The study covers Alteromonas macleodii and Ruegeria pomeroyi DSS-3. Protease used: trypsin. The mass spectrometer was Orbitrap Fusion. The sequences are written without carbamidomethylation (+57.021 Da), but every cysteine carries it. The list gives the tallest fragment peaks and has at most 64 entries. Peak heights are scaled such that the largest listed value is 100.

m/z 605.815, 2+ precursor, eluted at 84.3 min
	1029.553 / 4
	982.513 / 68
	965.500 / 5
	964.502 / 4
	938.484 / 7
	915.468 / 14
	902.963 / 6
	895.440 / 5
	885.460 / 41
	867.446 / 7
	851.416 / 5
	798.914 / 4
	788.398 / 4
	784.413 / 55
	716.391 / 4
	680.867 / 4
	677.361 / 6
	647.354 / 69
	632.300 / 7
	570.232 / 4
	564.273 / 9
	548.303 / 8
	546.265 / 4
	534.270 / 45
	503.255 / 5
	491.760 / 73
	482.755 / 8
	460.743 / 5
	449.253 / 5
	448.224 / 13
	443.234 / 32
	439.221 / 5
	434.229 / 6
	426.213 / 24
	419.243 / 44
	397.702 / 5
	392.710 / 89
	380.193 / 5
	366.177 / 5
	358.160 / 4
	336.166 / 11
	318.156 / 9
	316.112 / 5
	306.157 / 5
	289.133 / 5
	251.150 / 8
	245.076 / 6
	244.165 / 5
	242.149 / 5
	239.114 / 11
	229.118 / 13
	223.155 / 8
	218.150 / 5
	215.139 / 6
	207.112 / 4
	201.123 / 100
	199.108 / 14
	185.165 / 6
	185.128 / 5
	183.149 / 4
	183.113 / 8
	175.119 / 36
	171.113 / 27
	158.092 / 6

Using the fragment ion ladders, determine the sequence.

In neutral form, the 2+ precursor at m/z 605.815 has a mass of 1209.615 Da.

y series, reading in from the C-terminus, initial value water plus a proton (19.018):
y1 175.119: +156.101 = R
y2 306.157: +131.038 = M
y3 419.243: +113.086 = L/I
y4 534.270: +115.027 = D
y5 647.354: +113.084 = L/I
y6 784.413: +137.059 = H
y7 885.460: +101.047 = T
y8 982.513: +97.053 = P
Difference between MH+ and the last y ion: 228.11 = possibly D + L/I, or E + V, or M + P

b series, read from the N-terminus, beginning at a proton (1.007):
b2 229.118: +228.111 = possibly D + L/I, or E + V, or M + P
b? 564.273: +335.155 = a gap, not read here
b? 677.361: +113.088 = L/I

Together the steps give (228.111 Da)PTHLDLMR, with each open stretch written as its mass. Leu and Ile weigh the same, so both are written L.

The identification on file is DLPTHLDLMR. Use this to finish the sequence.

228.111 Da is DL, whose residues add up to 228.111.
Whole peptide: calculated 1209.618 Da, measured 1209.615.

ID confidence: 0.99
Assignments:
* 175.12 = y1+
* 306.16 = y2+
* 419.24 = y3+
* 534.27 = y4+
* 647.35 = y5+
* 784.41 = y6+
* 392.71 = y6++
* 885.46 = y7+
* 443.23 = y7++
* 982.51 = y8+
* 491.76 = y8++
* 548.30 = y9++
* 229.12 = b2+
* 564.27 = b5+
* 677.36 = b6+
* 158.09 = y1-NH3+
* 289.13 = y2-NH3+
* 867.45 = y7-H2O+
* 434.23 = y7-H2O++
* 964.50 = y8-H2O+
* 482.76 = y8-H2O++
* 546.27 = b5-H2O+
* 201.12 = a2+
* 171.11 = int PT-CO
* 199.11 = int PT
* 223.16 = int HL-CO
* 239.11 = int TH
* 251.15 = int HL
* 318.16 = int PTH-H2O
* 336.17 = int PTH
* 366.18 = int HLD
* 449.25 = int LPTH
* 965.50 = y8-H2O+ isotope